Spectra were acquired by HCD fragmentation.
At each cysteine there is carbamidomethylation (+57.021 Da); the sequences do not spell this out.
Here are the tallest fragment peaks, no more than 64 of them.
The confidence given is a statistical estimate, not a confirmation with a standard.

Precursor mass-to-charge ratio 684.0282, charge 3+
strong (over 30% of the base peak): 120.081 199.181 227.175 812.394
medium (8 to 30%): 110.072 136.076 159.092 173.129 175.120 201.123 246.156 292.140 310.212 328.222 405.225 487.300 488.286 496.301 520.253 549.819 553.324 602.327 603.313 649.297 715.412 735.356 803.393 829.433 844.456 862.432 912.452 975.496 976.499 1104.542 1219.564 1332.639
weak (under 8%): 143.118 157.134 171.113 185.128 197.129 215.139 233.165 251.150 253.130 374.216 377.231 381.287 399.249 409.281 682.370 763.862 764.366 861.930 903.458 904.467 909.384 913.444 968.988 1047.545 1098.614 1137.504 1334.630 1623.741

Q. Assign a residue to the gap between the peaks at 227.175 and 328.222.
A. Taking the difference yields 101.047, in agreement with threonine (T), residue mass 101.048.

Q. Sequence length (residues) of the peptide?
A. A total of 18 residues.

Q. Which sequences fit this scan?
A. ILTVPGHLDEMQ(deam)LDIQAR
Match probability: 99%

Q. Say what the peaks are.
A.
  812.394 y14++
  199.181 a2
  227.175 b2
  1219.564 y10
  173.129 int. TV-CO
  110.072 imm(H)
  292.140 int. PGH
  310.212 b3-H2O
  487.300 y4
  735.356 y12++
  1332.639 y11
  520.253 int. PGHLD
  862.432 y15++ 13C
  912.452 y16++
  976.499 y8 13C
  602.327 y5
  201.123 int. TV
  803.393 y14-H2O++
  328.222 b3
  844.456 y7
  715.412 y6
  246.156 y2
  975.496 y8
  1104.542 y9
  405.225 int. PGHL
  649.297 int. PGHLDE
  175.120 y1
  861.930 y15++
  968.988 y17++
  764.366 y13++ 13C
  215.139 int. LT
  409.281 b4-H2O
  903.458 y16-H2O++
  197.129 int. VP
  374.216 y3
  763.862 y13++
  251.150 int. HL

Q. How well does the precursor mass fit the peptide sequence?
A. The m/z calculates to 684.0261, so the error is +3.1 ppm.